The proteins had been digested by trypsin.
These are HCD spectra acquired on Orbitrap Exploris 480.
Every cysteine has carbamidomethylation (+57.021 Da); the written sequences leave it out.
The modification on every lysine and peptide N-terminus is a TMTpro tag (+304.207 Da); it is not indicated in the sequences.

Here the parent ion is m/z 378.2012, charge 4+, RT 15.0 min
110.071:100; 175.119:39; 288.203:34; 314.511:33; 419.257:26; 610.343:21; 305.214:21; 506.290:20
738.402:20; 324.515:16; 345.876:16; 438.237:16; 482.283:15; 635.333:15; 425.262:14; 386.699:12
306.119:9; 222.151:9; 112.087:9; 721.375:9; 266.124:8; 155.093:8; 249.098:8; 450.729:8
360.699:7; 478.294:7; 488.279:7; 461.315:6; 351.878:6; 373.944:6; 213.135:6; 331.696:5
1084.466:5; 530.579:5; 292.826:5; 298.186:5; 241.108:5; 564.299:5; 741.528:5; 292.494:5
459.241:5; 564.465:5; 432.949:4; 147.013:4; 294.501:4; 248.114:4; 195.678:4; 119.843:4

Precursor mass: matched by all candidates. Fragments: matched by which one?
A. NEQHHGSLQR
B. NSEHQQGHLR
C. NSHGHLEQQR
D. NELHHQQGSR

Answer: B, NSEHQQGHLR. A count of matched b and y ions gives 2 for A, 14 for B, 3 for C and 2 for D.

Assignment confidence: 0.99
Peaks accounted for: [(110.071, "H immonium"), (112.087, "R-NH3 immonium"), (175.119, "y1"), (213.135, "y3²⁺"), (266.124, "HQ internal"), (288.203, "y2"), (292.494, "y7³⁺"), (292.826, "y7³⁺ 13C"), (305.214, "cleaved tag"), (373.944, "precursor-NH3⁴⁺"), (386.699, "b4²⁺"), (419.257, "b1"), (425.262, "y3"), (438.237, "y7²⁺"), (450.729, "b5²⁺"), (478.294, "a2"), (482.283, "y4"), (488.279, "b2-H2O"), (506.290, "b2"), (610.343, "y5"), (635.333, "b3"), (721.375, "y6-NH3"), (738.402, "y6")]